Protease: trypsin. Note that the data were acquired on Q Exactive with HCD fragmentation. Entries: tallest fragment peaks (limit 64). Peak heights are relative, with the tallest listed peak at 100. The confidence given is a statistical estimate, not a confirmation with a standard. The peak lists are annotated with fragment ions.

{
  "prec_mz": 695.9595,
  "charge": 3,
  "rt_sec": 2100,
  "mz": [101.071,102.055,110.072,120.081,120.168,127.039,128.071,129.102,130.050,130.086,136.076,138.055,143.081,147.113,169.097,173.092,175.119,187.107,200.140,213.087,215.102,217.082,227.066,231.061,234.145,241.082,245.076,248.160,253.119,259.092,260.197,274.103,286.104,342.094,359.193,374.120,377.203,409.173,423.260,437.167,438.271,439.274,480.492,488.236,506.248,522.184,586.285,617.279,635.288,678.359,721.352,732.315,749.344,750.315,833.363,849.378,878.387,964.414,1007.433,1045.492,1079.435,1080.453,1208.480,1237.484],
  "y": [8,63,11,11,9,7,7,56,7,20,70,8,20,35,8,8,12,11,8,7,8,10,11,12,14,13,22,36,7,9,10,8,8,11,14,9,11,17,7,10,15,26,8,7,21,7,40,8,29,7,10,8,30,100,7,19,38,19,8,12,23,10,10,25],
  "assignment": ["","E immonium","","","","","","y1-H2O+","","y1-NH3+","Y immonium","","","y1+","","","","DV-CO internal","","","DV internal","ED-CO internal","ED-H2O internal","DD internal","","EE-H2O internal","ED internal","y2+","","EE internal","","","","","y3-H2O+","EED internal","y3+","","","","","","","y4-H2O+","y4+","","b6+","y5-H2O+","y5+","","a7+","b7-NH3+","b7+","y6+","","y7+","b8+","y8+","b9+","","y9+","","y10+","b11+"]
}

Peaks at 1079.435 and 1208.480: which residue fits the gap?
The spacing of 129.045 matches glutamate (E), whose residue mass is 129.043.

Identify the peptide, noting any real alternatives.
KVGADDYEEDDVDEEETK (99%)

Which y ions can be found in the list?
y1, y2, y3, y4, y5, y6, y7, y8, y9 and y10.

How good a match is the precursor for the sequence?
Calc. m/z 695.9588, error +1.0 ppm.

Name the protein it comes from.
Translocation protein SEC62 (Trp1, Q9VL49), residues 372 to 389 (other genes whose proteins hold it: 1).